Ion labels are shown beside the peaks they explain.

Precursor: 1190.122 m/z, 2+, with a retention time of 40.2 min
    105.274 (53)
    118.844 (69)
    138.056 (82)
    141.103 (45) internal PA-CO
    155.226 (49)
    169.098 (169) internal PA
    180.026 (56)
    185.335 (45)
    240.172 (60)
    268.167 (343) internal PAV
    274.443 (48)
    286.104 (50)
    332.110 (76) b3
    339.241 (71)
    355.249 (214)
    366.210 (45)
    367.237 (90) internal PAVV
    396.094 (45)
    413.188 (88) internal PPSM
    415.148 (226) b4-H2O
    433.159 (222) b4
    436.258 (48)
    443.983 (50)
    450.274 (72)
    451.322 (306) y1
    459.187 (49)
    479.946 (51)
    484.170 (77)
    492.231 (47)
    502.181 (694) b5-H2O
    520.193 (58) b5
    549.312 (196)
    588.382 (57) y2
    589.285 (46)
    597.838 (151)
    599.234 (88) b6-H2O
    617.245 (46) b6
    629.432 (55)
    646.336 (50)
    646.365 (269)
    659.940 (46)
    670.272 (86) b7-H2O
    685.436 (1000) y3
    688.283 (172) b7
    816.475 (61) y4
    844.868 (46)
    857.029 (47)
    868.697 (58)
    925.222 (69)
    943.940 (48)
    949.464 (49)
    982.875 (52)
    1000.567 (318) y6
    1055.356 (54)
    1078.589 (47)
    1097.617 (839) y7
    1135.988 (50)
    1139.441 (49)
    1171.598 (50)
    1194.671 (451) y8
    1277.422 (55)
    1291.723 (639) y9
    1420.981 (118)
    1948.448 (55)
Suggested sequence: [Acetyl]-SSDTSPAVVTTPPPPSMPHK[TMTpro] 99%
Formula: C98[13C]7H168N24[15N]2O34S
Calculated monoisotopic mass: 2378.2113 Da
Backbone bonds with an ion: 13 of 19
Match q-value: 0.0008
Protein's organism: Mus musculus

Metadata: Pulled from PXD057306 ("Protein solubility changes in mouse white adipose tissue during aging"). The sample was taken from Mus musculus. Sample conditions: run type: fraction series; material: white adipose tissue; fraction: basic pH reverse phase fraction 26. The peptides result from digestion with trypsin. Data were collected with HCD fragmentation on Q Exactive HF.